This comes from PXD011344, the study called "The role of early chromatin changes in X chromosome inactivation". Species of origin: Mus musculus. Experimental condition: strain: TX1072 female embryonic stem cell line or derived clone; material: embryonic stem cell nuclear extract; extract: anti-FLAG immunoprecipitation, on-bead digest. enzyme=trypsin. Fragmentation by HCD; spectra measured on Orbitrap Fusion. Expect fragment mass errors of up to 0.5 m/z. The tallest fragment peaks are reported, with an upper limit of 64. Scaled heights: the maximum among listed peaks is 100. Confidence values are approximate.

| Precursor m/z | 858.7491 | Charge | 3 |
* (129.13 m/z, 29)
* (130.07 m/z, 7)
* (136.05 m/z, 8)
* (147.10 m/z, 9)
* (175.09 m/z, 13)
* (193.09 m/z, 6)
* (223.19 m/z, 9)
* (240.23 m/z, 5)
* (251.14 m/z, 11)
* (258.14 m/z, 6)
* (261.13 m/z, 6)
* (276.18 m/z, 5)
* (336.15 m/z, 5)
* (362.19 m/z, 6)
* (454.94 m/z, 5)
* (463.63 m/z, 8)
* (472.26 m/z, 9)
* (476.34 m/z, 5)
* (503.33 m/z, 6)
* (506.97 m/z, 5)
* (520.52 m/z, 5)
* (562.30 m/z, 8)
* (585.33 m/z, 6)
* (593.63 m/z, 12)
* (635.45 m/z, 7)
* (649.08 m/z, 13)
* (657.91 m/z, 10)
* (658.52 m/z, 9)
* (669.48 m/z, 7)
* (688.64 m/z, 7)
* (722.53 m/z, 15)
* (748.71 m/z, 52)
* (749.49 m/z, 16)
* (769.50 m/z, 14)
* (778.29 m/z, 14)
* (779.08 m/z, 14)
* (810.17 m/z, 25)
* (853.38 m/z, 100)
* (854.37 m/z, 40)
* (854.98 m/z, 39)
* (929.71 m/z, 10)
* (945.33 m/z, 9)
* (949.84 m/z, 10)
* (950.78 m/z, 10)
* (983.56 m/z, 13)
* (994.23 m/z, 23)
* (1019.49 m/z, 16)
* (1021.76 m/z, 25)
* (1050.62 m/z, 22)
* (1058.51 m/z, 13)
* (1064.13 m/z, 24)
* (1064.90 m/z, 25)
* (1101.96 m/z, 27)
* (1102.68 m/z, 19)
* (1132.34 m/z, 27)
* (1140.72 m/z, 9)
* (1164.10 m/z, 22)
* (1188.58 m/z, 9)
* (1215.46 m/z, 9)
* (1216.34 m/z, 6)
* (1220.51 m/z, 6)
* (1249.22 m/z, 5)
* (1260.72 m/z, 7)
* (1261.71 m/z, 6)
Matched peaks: 175.09 y1 +R | 276.18 y2 +T | 503.33 y4 +NL | 1019.49 y8 | 1132.34 y9 +L | 1260.72 y10 +K | 472.26 b4 | 585.33 b5 +L | 463.63 b8++ +CHT | 593.63 b10++ +MK | 657.91 b11++ +E | 778.29 b13++ +KL | 258.14 y2-H2O | 769.50 b13-H2O++ | 129.13 a1 | 1261.71 y10 isotope
Suggested sequence: RAEDLCHTMKEKLEEEENLTR (99%)
PTMs: none; Calculated mass: 2573.2214 Da; Error: +1.6 ppm; Intensity explained: 20%; Backbone bonds with an ion: 10 of 20; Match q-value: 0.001; Protein: Leucine zipper protein 1 (Luzp1, Q8R4U7); Protein positions: 84-104; Protein's organism: Mus musculus; Measured neutral mass: 2573.225 Da